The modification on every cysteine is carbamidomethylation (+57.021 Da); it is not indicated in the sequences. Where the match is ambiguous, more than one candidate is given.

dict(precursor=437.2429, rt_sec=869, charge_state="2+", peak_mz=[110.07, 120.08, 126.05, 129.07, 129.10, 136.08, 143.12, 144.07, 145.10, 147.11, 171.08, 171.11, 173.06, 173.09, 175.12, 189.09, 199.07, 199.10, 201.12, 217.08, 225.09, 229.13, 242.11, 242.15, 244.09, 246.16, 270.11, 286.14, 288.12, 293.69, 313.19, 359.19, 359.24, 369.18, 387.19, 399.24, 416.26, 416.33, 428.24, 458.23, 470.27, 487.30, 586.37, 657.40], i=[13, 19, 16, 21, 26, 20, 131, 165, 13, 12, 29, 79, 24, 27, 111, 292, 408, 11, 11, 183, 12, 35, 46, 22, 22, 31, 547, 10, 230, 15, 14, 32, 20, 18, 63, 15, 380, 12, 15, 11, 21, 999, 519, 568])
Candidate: DTAVAGLAR [firm]
Modifications: none
Mass error: -0.4 ppm
Explained intensity: 91%
Order not fixed by the main ion series: D1-T2
Assigned peaks: int(AG) = 129.07 | int(AV-CO) = 143.12 | int(TA-CO) = 145.10 | int(AV) = 171.11 | int(TA) = 173.09 | y1 = 175.12 | a2 = 189.09 | b2-H2O = 199.07 | b2 = 217.08 | y2-NH3 = 229.13 | int(AVA) = 242.15 | y2 = 246.16 | b3-H2O = 270.11 | b3 = 288.12 | y6^2+ = 293.69 | int(AGLA) = 313.19 | a4 = 359.19 | y3 = 359.24 | b4-H2O = 369.18 | b4 = 387.19 | y4-NH3 = 399.24 | y4 = 416.26 | p-H2O^2+ = 428.24 | b5 = 458.23 | y5-NH3 = 470.27 | y5 = 487.30 | y6 = 586.37 | y7 = 657.40

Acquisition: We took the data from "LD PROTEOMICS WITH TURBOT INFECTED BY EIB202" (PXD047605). organism=Scophthalmus maximus. The sample: material: liver lipid droplets; time: 48 hours post-injection; treatment: PBS injection (control). The digestion used trypsin. The mass spectrometer used was Q Exactive HF, with HCD as the fragmentation method.